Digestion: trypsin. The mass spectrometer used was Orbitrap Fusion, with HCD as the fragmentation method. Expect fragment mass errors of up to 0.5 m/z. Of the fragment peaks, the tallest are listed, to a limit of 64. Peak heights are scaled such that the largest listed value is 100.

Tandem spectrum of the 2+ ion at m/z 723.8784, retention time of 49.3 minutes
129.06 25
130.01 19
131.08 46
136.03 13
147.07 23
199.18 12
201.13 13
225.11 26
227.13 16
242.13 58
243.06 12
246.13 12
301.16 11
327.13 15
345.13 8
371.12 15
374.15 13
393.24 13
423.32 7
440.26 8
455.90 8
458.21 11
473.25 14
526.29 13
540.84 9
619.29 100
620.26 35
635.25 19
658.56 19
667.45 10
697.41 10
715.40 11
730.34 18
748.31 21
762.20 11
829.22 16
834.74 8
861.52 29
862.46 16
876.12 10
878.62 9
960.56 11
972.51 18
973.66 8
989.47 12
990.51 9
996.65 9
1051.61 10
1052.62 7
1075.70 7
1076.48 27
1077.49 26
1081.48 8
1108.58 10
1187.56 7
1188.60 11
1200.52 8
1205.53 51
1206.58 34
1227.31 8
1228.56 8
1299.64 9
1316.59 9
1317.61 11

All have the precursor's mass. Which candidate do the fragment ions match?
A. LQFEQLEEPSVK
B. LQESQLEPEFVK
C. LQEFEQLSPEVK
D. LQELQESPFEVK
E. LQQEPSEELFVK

It is B, LQESQLEPEFVK.

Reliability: very strong, 99%
Peak labels: 129.06: y_1-H2O, 147.07: y_1, 225.11: b_2-NH3, 242.13: b_2, 246.13: y_2, 371.12: b_3, 393.24: y_3, 458.21: b_4, 619.29: y_5, 620.26: y_5 iso1, 667.45: y_11^2, 730.34: y_6-H2O, 748.31: y_6, 861.52: y_7, 862.46: y_7 iso1, 989.47: y_8, 990.51: y_8 iso1, 1076.48: y_9, 1187.56: y_10-H2O, 1205.53: y_10, 1206.58: y_10 iso1, 1316.59: y_11-NH3